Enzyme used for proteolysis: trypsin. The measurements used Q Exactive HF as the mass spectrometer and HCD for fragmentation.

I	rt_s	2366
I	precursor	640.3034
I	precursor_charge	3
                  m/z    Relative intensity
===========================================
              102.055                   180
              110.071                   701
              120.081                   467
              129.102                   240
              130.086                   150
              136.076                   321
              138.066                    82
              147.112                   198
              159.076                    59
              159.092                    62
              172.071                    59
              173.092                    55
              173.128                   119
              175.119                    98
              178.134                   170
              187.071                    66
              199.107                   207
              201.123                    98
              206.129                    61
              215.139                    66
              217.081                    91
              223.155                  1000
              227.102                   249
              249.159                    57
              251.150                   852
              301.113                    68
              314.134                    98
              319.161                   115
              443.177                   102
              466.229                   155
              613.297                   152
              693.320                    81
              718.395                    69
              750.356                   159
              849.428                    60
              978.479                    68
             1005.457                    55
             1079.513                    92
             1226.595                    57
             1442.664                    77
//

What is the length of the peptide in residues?
The peptide has 16 residues.

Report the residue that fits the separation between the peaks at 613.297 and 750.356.
Delta = 137.059; match: histidine (H) (residue mass 137.059).

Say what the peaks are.
147.112 y1 +K; 319.161 y3 +GD; 466.229 y4 +F; 613.297 y5 +F; 750.356 y6 +H; 849.428 y7 +V; 1079.513 y9 +TE; 1442.664 y12 +SEF; 251.150 b2 +HL; 693.320 b6; 129.102 y1-H2O; 130.086 y1-NH3; 223.155 a2; 199.107 int. PE-CO; 217.081 int. ES; 227.102 int. PE; 314.134 int. PES; 443.177 int. PESE; 102.055 immonium E; 110.071 immonium H; 120.081 immonium F

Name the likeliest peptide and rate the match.
1. HLPESEFTEVHFFGDK - firm

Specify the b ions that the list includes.
b2 and b6.

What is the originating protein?
Phosphomannomutase (PCOR1329_LOCUS83567, A0ABN9Y8Q8, Prorocentrum cordatum), residues 196 to 211.

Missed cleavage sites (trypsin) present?
No missed sites.